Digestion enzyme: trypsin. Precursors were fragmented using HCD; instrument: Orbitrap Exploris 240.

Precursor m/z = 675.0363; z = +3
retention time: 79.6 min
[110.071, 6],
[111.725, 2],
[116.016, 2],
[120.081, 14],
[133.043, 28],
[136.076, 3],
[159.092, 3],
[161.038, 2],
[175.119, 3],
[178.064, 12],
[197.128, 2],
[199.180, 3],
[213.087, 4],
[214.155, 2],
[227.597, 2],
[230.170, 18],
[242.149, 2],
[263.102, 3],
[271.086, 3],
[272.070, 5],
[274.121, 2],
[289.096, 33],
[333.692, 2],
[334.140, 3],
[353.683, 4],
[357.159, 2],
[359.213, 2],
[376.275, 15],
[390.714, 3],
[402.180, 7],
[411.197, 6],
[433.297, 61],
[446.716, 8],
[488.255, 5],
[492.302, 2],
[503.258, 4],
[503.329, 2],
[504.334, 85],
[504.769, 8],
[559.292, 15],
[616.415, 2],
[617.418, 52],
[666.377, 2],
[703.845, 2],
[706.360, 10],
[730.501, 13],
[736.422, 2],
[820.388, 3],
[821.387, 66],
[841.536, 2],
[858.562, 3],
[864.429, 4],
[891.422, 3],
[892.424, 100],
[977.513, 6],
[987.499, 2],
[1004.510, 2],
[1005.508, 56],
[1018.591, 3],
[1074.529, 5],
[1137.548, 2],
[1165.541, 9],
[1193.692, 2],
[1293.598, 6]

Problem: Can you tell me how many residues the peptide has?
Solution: Number of residues: 14.

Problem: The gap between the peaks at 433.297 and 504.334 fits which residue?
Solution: gap=71.037; residue=alanine (A); residue mass=71.037

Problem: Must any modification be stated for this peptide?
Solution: Yes (a TMT 6/10/11-plex tag on the N-terminus, carbamidomethylation on C8 and a TMT 6/10/11-plex tag on K14).

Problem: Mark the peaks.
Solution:
- 376.275: y1
- 433.297: y2
- 504.334: y3
- 617.418: y4
- 730.501: y5
- 858.562: y6
- 1018.591: y7
- 359.213: b1
- 488.255: b2
- 559.292: b3
- 706.360: b4
- 821.387: b5
- 892.424: b6
- 1005.508: b7
- 1165.541: b8
- 1293.598: b9
- 841.536: y6-NH3
- 987.499: b7-H2O
- 864.429: a6
- 977.513: a7
- 1137.548: a8
- 214.155: int(QL-CO)
- 242.149: int(QL)
- 263.102: int(FD)
- 274.121: int(IC[Carbamidomethyl])
- 289.096: int(C[Carbamidomethyl]Q)
- 334.140: int(AFD)
- 402.180: int(IC[Carbamidomethyl]Q)
- 120.081: Imm-F
- 133.043: Imm-C(cam)
- 230.170: intact tag

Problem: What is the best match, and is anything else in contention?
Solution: [TMT6plex]-EEAFDAIC[Carbamidomethyl]QLIAGK[TMT6plex]
Est. probability: 99%
Also possible: none found

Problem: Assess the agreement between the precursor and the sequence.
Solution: The computed m/z is 675.0360; the error is therefore +0.5 ppm.